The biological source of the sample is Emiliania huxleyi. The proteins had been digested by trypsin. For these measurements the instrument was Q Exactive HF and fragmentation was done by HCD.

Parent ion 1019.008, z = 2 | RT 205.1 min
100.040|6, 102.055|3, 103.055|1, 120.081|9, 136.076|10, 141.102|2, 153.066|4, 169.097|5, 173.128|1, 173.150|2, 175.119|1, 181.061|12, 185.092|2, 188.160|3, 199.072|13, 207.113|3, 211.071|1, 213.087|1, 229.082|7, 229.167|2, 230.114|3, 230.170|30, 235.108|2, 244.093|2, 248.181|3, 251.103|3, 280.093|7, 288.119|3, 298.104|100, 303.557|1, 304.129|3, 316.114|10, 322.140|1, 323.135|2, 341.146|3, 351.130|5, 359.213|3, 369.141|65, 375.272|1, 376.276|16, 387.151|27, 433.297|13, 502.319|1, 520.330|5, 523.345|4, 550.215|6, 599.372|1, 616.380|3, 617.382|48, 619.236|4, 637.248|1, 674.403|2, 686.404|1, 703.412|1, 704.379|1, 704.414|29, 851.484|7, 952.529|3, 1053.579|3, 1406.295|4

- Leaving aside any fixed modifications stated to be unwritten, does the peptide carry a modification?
  The answer is yes: acetylation on the N-terminus and a TMT 6/10/11-plex tag on K17.

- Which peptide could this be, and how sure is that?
  (+42.01)-GESAYSFSLTTFSPSGK(+229.16)
Conf.: 99%

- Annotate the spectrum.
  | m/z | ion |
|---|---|
| 100.040 | b1 |
| 102.055 | immonium E |
| 120.081 | immonium F |
| 136.076 | immonium Y |
| 185.092 | int. SP |
| 207.113 | int. AY-28 |
| 211.071 | b2-18 |
| 229.082 | b2 |
| 230.170 | tag ion |
| 235.108 | int. AY |
| 251.103 | int. YS |
| 288.119 | a3 |
| 298.104 | b3-18 |
| 304.129 | int. SAY-18 |
| 316.114 | b3 |
| 322.140 | int. SAY |
| 369.141 | b4-18 |
| 376.276 | y1 |
| 387.151 | b4 |
| 433.297 | y2 |
| 502.319 | y3-18 |
| 520.330 | y3 |
| 550.215 | b5 |
| 599.372 | y4-18 |
| 617.382 | y4 |
| 619.236 | b6-18 |
| 637.248 | b6 |
| 686.404 | y5-18 |
| 704.414 | y5 |
| 851.484 | y6 |
| 952.529 | y7 |
| 1053.579 | y8 |

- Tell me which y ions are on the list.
  y1, y2, y3, y4, y5, y6, y7 and y8.

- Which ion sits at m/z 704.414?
  The peak at m/z 704.414 comes from y5, that is, the last 5 residues (SPSGK), charge 1+.

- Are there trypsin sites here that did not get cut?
  The peptide contains none.